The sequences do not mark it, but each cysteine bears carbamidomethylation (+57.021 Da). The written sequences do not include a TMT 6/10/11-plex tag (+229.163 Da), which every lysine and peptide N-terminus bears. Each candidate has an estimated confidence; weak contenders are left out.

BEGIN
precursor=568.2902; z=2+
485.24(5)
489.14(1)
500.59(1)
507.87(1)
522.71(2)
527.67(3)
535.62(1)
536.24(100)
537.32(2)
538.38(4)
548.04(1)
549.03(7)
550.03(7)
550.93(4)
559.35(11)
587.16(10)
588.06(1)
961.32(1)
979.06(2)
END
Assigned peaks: -
Best candidate: no confident match

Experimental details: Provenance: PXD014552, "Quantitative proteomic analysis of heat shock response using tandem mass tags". The sample derives from Saccharomyces cerevisiae. The fragment scans are low resolution (about ±0.5 m/z).